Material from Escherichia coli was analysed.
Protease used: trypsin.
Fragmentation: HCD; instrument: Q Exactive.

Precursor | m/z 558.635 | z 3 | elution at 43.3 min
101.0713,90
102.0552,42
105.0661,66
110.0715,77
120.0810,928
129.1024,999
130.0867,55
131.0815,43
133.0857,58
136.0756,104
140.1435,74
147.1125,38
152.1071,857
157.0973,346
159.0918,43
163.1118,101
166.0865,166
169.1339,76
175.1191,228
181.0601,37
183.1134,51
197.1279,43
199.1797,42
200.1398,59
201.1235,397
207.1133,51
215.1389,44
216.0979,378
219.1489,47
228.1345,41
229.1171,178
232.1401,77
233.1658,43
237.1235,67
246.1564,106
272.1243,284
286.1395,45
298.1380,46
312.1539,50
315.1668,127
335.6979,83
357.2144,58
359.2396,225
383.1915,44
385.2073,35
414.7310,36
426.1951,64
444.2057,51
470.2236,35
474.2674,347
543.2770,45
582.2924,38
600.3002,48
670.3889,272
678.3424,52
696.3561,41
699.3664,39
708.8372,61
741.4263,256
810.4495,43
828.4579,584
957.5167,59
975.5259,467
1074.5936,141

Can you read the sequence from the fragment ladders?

Precursor at m/z 558.635 and 3+, hence neutral mass 1672.883 Da.

The y series is read from the C-terminus and starts from water plus a proton (19.018):
y1 175.1191: +156.1013 = R
y2 246.1564: +71.0373 = A
y3 359.2396: +113.0832 = L/I
y4 474.2674: +115.0278 = D
y(n) 670.3889: +196.1215 = a gap (could be P + V, in either order)
y(n) 741.4263: +71.0374 = A
y(n) 828.4579: +87.0316 = S
y(n) 975.5259: +147.0680 = F
y(n) 1074.5936: +99.0677 = V
What is left from the last y ion to MH+: 599.30 = a gap, left open

The b ions, taken from the N-terminus, build up from a proton (1.007):
b(n) 157.0973: +156.0900 = a gap (could be R, or G + V, in either order)
b(n) 272.1243: +115.0270 = D
b(n) 385.2073: +113.0830 = L/I
b(n) 600.3002: +215.0929 = a gap (could be N + T, or Q + S, in either order)
b(n) 699.3664: +99.0662 = V

Reading, N- to C-terminus: <156.0900>DL<215.0929>VFSA<196.1215>DLAR (unresolved stretches are given as masses). Each L may be isoleucine.

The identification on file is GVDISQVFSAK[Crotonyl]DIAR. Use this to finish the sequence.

156.0900 = GV (calculated 156.090)
215.0929 = SQ (calculated 215.091)
196.1215 = K[Crotonyl] (calculated 196.121)
The whole peptide comes to 1672.878 Da, against 1672.883 measured.

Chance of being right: 99%
Annotated peaks: 129.1024 a2; 120.0810 F immonium; 828.4579 y7; 975.5259 y8; 201.1235 internal-IS; 216.0979 internal-SQ; 474.2674 y4; 157.0973 b2; 272.1243 b3; 670.3889 y5; 741.4263 y6; 175.1191 y1; 359.2396 y3; 229.1171 internal-DI; 1074.5936 y9; 315.1668 internal-SQV; 246.1564 y2; 101.0713 Q immonium; 335.6979 y5^2; 957.5167 y8-H2O; 200.1398 internal-QV-CO; 357.2144 a4; 183.1134 internal-IS-H2O; 444.2057 internal-DISQ; 312.1539 internal-K[Crotonyl]D; 600.3002 b6; 383.1915 internal-AK[Crotonyl]D; 810.4495 y7-H2O; 228.1345 internal-QV; 699.3664 b7; 582.2924 b6-H2O; 414.7310 y7^2; 385.2073 b4; 470.2236 internal-SAK[Crotonyl]D